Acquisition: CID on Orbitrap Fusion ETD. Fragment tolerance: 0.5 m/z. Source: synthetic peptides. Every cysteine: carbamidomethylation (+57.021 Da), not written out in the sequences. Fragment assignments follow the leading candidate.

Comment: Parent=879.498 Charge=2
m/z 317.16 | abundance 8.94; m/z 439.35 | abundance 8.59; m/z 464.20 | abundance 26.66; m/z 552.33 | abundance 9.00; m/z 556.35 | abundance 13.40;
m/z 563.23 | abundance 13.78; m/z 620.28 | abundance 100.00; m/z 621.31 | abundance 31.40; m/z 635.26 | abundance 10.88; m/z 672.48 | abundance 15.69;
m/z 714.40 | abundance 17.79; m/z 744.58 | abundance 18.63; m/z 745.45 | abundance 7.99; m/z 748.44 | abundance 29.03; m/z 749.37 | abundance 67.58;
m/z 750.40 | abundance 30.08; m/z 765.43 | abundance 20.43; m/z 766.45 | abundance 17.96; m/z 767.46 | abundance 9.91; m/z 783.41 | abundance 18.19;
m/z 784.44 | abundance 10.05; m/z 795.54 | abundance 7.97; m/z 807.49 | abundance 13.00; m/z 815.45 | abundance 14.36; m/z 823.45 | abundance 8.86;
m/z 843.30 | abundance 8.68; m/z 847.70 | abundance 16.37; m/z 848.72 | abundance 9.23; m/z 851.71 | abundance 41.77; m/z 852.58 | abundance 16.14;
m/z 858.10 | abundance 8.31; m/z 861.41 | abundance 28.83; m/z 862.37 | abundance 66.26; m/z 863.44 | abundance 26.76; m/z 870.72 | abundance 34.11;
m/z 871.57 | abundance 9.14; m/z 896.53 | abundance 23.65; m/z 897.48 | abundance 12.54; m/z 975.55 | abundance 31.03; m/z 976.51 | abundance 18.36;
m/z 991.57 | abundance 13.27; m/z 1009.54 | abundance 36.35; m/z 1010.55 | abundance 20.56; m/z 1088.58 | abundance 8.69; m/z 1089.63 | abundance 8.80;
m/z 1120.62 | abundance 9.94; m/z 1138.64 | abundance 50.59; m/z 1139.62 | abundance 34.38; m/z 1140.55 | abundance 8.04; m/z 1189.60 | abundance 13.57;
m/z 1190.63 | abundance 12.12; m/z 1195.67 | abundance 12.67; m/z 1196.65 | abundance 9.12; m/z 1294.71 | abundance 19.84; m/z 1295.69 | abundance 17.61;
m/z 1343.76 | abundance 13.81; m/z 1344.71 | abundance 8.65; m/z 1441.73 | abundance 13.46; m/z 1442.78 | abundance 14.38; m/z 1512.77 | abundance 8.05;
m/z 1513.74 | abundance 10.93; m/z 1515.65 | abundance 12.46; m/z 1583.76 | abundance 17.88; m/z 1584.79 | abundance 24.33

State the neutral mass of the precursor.
1756.981 Da, where the mass equals 2 times (m/z − 1.00728).

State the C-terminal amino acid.
Arginine (R)

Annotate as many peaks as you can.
{"y3+": 317.16, "y4+": 464.20, "y5+": 563.23, "y6+": 620.28, "y7+": 749.37, "y8+": 862.37, "y9+": 975.55, "y10+": 1088.58, "y11+": 1189.60, "b8+": 783.41, "b9+": 896.53, "b10+": 1009.54, "b11+": 1138.64, "b12+": 1195.67, "b13+": 1294.71, "b14+": 1441.73, "b15+": 1512.77, "b16+": 1583.76, "b10-H2O+": 991.57, "b11-H2O+": 1120.62, "b8-H2O+ or y15++": 765.43, "p-H2O++": 870.72, "y6+ 13C": 621.31, "y7+ 13C": 750.40, "b8+ 13C": 784.44, "y8+ 13C": 863.44, "b9+ 13C": 897.48, "y9+ 13C": 976.51, "b10+ 13C": 1010.55, "b11+ 13C": 1139.62, "y11+ 13C": 1190.63, "b12+ 13C": 1196.65, "b13+ 13C": 1295.69, "b14+ 13C": 1442.78}

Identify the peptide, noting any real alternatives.
DILGAVTLLLEGVM[+15.9949]AAR [very strong, 99%]

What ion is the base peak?
The ion at m/z 620.28 is y6+, corresponding to the last 6 residues (GVMAAR), charge 1+.

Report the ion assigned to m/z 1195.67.
The peak at m/z 1195.67 is b12+: the first 12 residues (DILGAVTLLLEG), charge 1+.